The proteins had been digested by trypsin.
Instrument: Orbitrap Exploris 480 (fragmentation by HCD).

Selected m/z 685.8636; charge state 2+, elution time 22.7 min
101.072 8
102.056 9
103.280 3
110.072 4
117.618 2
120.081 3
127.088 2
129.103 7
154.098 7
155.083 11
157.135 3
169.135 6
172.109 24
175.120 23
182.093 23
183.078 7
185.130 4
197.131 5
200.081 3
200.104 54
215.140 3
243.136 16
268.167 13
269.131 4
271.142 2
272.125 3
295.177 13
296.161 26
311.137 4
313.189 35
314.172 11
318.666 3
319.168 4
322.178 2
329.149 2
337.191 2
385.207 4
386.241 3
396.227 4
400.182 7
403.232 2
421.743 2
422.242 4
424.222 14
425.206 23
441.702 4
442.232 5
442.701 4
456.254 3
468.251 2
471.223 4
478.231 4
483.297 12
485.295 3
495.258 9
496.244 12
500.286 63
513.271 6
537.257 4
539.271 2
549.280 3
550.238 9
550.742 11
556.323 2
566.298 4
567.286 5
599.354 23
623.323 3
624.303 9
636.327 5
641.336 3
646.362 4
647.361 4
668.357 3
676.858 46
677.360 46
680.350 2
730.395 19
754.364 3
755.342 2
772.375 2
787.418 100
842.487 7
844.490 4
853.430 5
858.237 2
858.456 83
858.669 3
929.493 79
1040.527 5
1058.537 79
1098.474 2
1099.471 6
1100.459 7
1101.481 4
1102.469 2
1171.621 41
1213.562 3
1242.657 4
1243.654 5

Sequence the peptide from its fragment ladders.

Precursor (2+) at m/z 685.8636: neutral mass 1369.713 Da.

y series, C-terminal residue first, counted from water plus a proton (19.018):
y1 175.120: +156.102 = R
y3 403.232: +228.112 = perhaps D + L/I, or E + V, or M + P (order unknown)
y4 500.286: +97.054 = P
y5 599.354: +99.068 = V
y6 730.395: +131.041 = M
y7 787.418: +57.023 = G
y8 858.456: +71.038 = A
y9 929.493: +71.037 = A
y10 1058.537: +129.044 = E
y11 1171.621: +113.084 = L/I
y12 1242.657: +71.036 = A
From the last y ion up to MH+: 128.06 = Q

For the b series, read from the N-terminus and start from a proton (1.007):
b2 200.104: +199.097 = perhaps A + Q (order unknown)
b3 313.189: +113.085 = L/I
b4 442.232: +129.043 = E
b5 513.271: +71.039 = A
b? 641.336: +128.065 = perhaps Q, or A + G (order unknown)
b? 772.375: +131.039 = M

Partial sequence: QALEAAGMVP[gap 228.112]R. Read L as L or I.

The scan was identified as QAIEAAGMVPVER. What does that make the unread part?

The gap of 228.112 is VE, calculated 228.111.
Total: 1369.702 Da calculated, 1369.713 Da from the precursor.

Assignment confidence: 0.99
Fragment annotation:
y7	787.418
y8	858.456
y9	929.493
y10	1058.537
y4	500.286
b2	200.104
precursor-H2O++ 13C	677.360
precursor-H2O++	676.858
y11	1171.621
b3	313.189
b3-NH3	296.161
a2	172.109
b2-H2O	182.093
y5	599.354
b4-NH3	425.206
y1	175.120
y6	730.395
int. IE	243.136
b4-H2O	424.222
b3-H2O	295.177
b5-NH3	496.244
int. AIE	314.172
b5-H2O	495.258
b7-NH3	624.303
immonium E	102.056
a1	101.072
b2-NH3	183.078
int. VP-CO	169.135
b5	513.271
y12 13C	1243.654
b6-NH3	567.286
int. VP	197.131
y10-H2O	1040.527
b4	442.232
b9-H2O	853.430
b6-H2O	566.298
int. AI	185.130
y12	1242.657
y7-H2O++	385.207
int. IE-CO	215.140
int. AI-CO	157.135
int. EAA	272.125
b8-H2O	754.364
b7	641.336
b7-H2O	623.323
int. EAAG	329.149
y3	403.232
b8	772.375
b8-NH3	755.342
Likely also present: RQHDVMDTDLPVYPPAAK, charge 3, m/z 685.02; its peaks: y4 386.241, y5 483.297, b4 537.257, b5 636.327, y6 646.362, y8 842.487, b9 1098.474